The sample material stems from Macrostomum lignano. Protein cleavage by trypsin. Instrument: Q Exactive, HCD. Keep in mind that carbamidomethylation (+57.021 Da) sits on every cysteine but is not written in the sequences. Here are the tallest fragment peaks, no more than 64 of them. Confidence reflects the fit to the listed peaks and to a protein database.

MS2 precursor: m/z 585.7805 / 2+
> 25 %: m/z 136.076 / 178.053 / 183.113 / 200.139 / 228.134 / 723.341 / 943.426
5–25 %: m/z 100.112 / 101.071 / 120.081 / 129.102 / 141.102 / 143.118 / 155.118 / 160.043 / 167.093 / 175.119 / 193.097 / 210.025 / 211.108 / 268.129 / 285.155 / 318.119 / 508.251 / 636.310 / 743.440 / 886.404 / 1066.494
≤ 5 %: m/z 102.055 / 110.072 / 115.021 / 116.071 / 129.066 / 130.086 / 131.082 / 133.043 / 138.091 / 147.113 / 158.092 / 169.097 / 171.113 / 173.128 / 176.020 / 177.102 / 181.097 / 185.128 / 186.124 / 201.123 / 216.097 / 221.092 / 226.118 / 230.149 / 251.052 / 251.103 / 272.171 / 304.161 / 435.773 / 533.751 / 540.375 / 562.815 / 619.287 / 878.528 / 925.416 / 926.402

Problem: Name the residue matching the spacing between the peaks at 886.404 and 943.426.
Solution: The residue mass of glycine (G) is 57.021, which matches the gap of 57.022.

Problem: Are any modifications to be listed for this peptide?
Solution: The answer is no.

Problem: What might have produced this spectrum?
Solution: NLGYSQGFER [high]

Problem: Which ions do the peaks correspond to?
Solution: 101.07: Imm-Q, 102.06: Imm-E, 120.08: Imm-F, 136.08: Imm-Y, 143.12: int. LG-CO, 158.09: y1-NH3, 171.11: int. LG, 175.12: y1, 193.10: int. GY-CO, 200.14: a2, 211.11: b2-NH3, 216.10: int. SQ, 221.09: int. GY, 228.13: b2, 251.10: int. YS, 268.13: b3-NH3, 285.16: b3, 304.16: y2, 508.25: y4, 619.29: y5-NH3, 636.31: y5, 723.34: y6, 886.40: y7, 925.42: y8-H2O, 926.40: y8-NH3, 943.43: y8

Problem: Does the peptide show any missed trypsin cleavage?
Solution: The peptide contains none.

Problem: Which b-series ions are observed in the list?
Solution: b2 and b3.

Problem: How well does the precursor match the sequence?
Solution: With a calculated m/z of 585.7805, the error comes to -0.1 ppm.

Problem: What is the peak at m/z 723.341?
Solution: The peak at m/z 723.341 belongs to y6, i.e. the last 6 residues (SQGFER), charge 1+.